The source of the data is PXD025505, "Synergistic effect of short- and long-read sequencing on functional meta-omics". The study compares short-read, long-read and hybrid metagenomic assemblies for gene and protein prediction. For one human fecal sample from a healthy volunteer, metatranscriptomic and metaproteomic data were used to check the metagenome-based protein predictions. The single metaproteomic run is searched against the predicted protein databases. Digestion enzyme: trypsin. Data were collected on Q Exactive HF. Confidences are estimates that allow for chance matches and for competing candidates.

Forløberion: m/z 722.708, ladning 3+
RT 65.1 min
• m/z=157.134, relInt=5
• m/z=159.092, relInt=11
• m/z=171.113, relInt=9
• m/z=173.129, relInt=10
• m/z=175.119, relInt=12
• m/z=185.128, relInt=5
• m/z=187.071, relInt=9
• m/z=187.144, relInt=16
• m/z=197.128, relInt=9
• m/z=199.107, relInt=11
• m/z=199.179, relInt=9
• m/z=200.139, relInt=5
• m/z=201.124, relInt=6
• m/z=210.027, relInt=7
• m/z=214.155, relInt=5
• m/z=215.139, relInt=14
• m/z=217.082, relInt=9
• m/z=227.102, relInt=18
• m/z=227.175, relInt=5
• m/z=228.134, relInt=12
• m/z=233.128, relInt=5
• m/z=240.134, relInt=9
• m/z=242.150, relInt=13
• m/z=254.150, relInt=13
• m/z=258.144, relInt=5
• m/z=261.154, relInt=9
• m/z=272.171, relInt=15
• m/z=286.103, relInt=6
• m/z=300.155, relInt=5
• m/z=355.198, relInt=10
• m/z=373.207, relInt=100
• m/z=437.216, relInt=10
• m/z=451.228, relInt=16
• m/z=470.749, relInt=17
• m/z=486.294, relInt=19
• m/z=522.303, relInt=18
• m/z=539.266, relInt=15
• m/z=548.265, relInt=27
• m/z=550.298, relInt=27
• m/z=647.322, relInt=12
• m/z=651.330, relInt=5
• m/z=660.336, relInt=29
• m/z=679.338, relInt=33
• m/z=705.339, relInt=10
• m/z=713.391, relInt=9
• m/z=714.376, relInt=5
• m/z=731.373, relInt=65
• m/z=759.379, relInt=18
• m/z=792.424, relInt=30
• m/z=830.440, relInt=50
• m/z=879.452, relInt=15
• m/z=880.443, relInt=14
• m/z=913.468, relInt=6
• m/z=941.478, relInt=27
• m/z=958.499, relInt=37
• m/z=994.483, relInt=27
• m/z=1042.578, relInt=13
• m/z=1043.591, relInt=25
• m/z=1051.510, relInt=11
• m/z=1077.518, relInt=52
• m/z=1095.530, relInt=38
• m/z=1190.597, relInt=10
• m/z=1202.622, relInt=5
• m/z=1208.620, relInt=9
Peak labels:
y_3 +PEK: 373.207
y_4 +L: 486.294
y_5 +C(pam): 660.336
y_6 +A: 731.373
y_7 +V: 830.440
y_8 +Q: 958.499
b_2 +LA: 185.128
b_4 +EH: 451.228
b_5 +V: 550.298
b_6 +E: 679.338
b_7 +L: 792.424
b_8 +S: 879.452
b_9 +D: 994.483
b_10 +T: 1095.530
b_10(2+): 548.265
b_11 +I: 1208.620
y_2-18: 258.144
y_3-18: 355.198
y_8-17: 941.478
y_8-18(2+): 470.749
b_10-18: 1077.518
b_10-18(2+): 539.266
b_11-18: 1190.597
a_2: 157.134
a_5: 522.303
VA internal: 171.113
LS-28 internal: 173.129
TI-28 internal: 187.144
TI-18 internal: 197.128
PE-28 internal: 199.107
QV-28 internal: 200.139
LS internal: 201.124
IQ-28 internal: 214.155
TI internal: 215.139
DT internal: 217.082
PE internal: 227.102
QV internal: 228.134
IQ internal: 242.150
AEHV internal: 437.216
Match: LAEHVELSDTIQVAC(pam)LPEK
Chance of being right: 0.75
Competing matches: another sequence or form (prob. 0.25)
Measured neutral mass: 2165.102 Da